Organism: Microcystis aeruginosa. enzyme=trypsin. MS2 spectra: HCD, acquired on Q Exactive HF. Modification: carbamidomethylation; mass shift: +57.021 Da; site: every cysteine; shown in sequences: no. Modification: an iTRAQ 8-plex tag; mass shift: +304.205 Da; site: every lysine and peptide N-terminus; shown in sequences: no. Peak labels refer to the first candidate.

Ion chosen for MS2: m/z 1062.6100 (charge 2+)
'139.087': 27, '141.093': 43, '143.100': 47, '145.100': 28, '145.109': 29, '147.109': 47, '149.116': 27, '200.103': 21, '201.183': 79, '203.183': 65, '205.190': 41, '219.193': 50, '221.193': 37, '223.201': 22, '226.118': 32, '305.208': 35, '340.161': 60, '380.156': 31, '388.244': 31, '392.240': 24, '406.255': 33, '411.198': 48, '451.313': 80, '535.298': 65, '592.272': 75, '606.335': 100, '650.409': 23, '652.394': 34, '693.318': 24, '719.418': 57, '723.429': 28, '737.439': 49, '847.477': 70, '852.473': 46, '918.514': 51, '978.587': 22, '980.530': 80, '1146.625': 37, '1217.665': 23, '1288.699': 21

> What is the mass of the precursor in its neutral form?
It is 2123.205 Da, since (m/z − 1.00728) × 2 gives that value.

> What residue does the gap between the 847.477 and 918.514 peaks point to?
That is a gap of 71.037, so it matches alanine (A) (residue mass 71.037).

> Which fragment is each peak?
- 451.313: y(1) +K
- 650.409: y(3) +AQ
- 737.439: y(4) +S
- 978.587: y(7) +AAV
- 406.255: b(1) +T
- 535.298: b(2) +E
- 606.335: b(3) +A
- 719.418: b(4) +L
- 847.477: b(5) +Q
- 918.514: b(6) +A
- 1146.625: b(8) +LD
- 1217.665: b(9) +A
- 1288.699: b(10) +A
- 305.208: intact tag

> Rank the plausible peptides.
TEALQALDAAVSAQK
Estimated probability: 99%

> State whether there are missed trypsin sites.
No missed sites.

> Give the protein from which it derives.
Methyl-accepting chemotaxis protein (MAE_08230, B0JQI6), residues 257 to 271.